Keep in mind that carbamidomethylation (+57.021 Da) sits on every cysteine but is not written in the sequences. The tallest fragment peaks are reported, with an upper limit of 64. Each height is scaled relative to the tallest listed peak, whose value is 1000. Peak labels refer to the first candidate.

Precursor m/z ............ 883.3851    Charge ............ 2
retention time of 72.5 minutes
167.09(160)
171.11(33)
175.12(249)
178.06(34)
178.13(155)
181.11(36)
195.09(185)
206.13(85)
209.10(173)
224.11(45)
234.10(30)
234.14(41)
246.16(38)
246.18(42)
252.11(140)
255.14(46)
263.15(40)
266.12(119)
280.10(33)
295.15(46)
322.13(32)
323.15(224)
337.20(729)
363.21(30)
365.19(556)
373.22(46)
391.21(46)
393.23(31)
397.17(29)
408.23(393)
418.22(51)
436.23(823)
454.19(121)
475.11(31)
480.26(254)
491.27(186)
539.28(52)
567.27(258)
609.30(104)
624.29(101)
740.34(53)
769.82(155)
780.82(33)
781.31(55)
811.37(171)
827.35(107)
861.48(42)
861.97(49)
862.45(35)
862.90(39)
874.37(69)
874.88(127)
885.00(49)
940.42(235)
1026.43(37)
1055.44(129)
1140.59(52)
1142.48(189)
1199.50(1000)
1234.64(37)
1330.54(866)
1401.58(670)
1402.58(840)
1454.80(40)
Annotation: internal-GH-CO 167.09, b(2) 171.11, y(1) 175.12, internal-HA-CO 181.11, internal-GH 195.09, internal-HA 209.10, y(2) 246.16, internal-GGH 252.11, internal-GHA 266.12, internal-GGHA 323.15, a(4) 337.20, b(4) 365.19, y(3) 393.23, internal-GHAM 397.17, a(5) 408.23, b(5)-H2O 418.22, b(5) 436.23, y(4) 480.26, a(6) 539.28, b(6) 567.27, y(5) 609.30, b(7) 624.29, y(6) 740.34, y(14)++ 769.82, y(7) 811.37, precursor-NH3++ 874.88, y(8) 940.42, b(11) 1026.43, y(9) 1055.44, y(10) 1142.48, y(11) 1199.50, y(12) 1330.54, y(13) 1401.58, y(13) M+1 1402.58
Assignment: LGGHAMGSDEAMESFAR (prob. 99%)
Mods: none
Calculated monoisotopic mass: 1764.7560 Da
Error: -0.2 ppm
Share of listed intensity explained: 84%
Backbone bonds with an ion: 15 of 16
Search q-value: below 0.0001
Protein: Acetylglutamate kinase (argB, Q5LW17)
Residues: 36-52
Organism: Ruegeria pomeroyi
Neutral mass: 1764.756 Da
Residues the ladder does not order: L1-G2

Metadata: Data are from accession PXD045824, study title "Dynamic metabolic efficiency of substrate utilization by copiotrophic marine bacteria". Organisms in this study: Alteromonas macleodii and Ruegeria pomeroyi DSS-3. Conditions of this sample: strain: DSS-3; material: cells; medium: acetate. Proteins were cut into peptides with trypsin. Measured on Orbitrap Fusion.